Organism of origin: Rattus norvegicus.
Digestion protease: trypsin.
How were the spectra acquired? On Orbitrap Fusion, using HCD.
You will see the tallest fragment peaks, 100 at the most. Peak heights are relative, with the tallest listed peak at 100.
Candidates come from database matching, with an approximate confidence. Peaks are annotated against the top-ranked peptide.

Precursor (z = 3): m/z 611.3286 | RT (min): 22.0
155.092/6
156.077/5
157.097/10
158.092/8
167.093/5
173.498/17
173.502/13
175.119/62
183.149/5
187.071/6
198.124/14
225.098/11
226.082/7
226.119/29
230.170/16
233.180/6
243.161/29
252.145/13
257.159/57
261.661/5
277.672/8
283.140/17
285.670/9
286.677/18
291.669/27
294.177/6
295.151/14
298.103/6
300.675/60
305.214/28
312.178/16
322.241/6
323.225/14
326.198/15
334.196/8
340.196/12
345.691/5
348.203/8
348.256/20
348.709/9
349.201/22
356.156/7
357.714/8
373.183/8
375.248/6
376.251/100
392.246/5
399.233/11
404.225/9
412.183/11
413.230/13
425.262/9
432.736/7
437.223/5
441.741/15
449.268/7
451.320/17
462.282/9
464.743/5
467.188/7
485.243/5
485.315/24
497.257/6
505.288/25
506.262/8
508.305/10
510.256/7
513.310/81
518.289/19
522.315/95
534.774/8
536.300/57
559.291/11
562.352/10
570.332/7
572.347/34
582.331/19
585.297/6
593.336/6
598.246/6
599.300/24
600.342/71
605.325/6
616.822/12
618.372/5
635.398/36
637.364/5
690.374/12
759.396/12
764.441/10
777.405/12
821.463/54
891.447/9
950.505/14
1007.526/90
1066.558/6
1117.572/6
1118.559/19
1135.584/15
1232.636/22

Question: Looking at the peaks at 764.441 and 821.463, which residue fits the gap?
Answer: Peak-to-peak difference 57.022; matches glycine (G), residue mass 57.021.

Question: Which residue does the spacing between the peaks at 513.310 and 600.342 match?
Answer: Subtraction gives 87.032, which matches the residue mass of serine (S) (87.032).

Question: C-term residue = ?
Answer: R (arginine).

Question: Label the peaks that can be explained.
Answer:
- 158.09: y1-NH3
- 175.12: y1
- 187.07: int GE
- 198.12: int PQ-CO
- 225.10: int HS
- 226.12: int PQ
- 257.16: b2 2+
- 261.66: y4 2+
- 283.14: int PQG
- 291.67: b3-H2O 2+
- 295.15: y2-NH3
- 300.68: b3 2+
- 305.21: whole tag
- 312.18: y2
- 340.20: b4-H2O 2+
- 348.20: int PLH
- 348.26: a1
- 349.20: b4 2+
- 376.25: b1
- 404.23: b5-H2O 2+
- 412.18: int PQGE
- 413.23: b5 2+
- 425.26: y3
- 432.74: b6-H2O 2+
- 441.74: b6 2+
- 485.32: a2
- 497.26: b7-H2O 2+
- 505.29: y4-NH3
- 506.26: b7 2+
- 513.31: b2
- 522.32: y4
- 534.77: b8 2+
- 559.29: y10-H2O 2+
- 572.35: a3
- 582.33: b3-H2O
- 598.25: int PQGEGE
- 599.30: b9 2+
- 600.34: b3
- 605.33: p-H2O 3+
- 616.82: y11 2+
- 618.37: y5-NH3
- 635.40: y5
- 764.44: y6
- 821.46: y7
- 950.51: y8
- 1007.53: y9
- 1117.57: y10-H2O
- 1118.56: y10-NH3
- 1135.58: y10
- 1232.64: y11

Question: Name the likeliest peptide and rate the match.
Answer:
1) (tmtpro)-AHSPQGEGEIPLHR	0.99

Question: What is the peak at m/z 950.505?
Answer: The peak at m/z 950.505 is assigned to y8, which represents the last 8 residues (EGEIPLHR), charge 1+.

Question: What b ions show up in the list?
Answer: b1, b2, b3, b4, b5, b6, b7, b8 and b9.